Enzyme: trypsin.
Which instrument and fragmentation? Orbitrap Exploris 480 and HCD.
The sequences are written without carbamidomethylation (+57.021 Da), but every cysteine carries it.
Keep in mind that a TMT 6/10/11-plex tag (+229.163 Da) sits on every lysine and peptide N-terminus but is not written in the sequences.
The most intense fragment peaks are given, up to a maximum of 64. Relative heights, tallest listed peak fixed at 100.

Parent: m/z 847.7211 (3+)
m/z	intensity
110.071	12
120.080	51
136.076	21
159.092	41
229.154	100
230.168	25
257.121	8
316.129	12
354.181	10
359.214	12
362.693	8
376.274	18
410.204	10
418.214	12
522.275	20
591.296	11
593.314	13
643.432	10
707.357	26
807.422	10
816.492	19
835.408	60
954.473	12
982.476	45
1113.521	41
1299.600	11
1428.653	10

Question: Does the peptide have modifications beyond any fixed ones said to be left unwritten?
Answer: No, there is none to report.

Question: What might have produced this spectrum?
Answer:
#1 EYANQFMWEYSTNYGQAPL	99%

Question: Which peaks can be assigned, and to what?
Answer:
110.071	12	?
120.080	51	imm. F
136.076	21	imm. Y
159.092	41	imm. W
229.154	100	y2
230.168	25	whole tag
257.121	8	?
316.129	12	internal WE
354.181	10	?
359.214	12	b1
362.693	8	?
376.274	18	?
410.204	10	?
418.214	12	?
522.275	20	b2
591.296	11	?
593.314	13	b3
643.432	10	?
707.357	26	b4
807.422	10	a5
816.492	19	?
835.408	60	b5
954.473	12	?
982.476	45	b6
1113.521	41	b7
1299.600	11	b8
1428.653	10	b9

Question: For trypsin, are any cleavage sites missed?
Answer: There are none.

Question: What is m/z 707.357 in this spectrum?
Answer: For m/z 707.357, the assignment is b4: the first 4 residues (EYAN), charge 1+.

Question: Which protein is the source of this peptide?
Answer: Vitamin D-binding protein (GC, P02774), residues 154 to 172.